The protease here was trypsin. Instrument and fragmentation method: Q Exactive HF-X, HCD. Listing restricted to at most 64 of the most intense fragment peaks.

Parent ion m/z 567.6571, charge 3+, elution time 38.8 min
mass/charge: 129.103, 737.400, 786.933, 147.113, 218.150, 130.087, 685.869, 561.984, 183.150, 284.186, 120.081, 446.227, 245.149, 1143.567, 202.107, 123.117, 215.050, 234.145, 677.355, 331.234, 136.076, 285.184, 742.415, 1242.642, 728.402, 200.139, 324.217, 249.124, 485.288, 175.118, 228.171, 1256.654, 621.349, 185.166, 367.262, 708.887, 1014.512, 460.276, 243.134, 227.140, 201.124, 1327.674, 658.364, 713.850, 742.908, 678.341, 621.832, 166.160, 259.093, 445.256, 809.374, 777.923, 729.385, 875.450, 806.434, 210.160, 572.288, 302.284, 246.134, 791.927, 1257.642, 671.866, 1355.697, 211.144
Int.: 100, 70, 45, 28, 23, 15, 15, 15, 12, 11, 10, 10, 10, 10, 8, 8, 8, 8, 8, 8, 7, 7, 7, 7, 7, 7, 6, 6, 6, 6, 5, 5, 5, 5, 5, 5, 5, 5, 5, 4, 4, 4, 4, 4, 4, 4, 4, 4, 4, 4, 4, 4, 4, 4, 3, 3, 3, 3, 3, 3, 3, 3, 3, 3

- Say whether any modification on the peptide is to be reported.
  Modifications to report: none.

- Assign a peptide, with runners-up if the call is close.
  * KVGTVTREQLEEIAK | high, 99%

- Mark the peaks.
  129.103 -> y1-H2O | 130.087 -> y1-NH3 | 147.113 -> y1 | 200.139 -> y2-H2O | 201.124 -> y2-NH3 | 210.160 -> b2-H2O | 211.144 -> b2-NH3 | 218.150 -> y2 | 228.171 -> b2 | 243.134 -> int. LE | 259.093 -> int. EE | 331.234 -> y3 | 460.276 -> y4 | 561.984 -> parent-NH3+++ | 572.288 -> y5-NH3 | 621.349 -> b11++ | 658.364 -> y11++ | 677.355 -> b12-NH3++ | 685.869 -> b12++ | 708.887 -> y12++ | 728.402 -> y13-H2O++ | 737.400 -> y13++ | 742.415 -> b13++ | 777.923 -> b14++ | 786.933 -> y14++

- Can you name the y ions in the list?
  y1, y2, y3, y4, y11, y12, y13 and y14.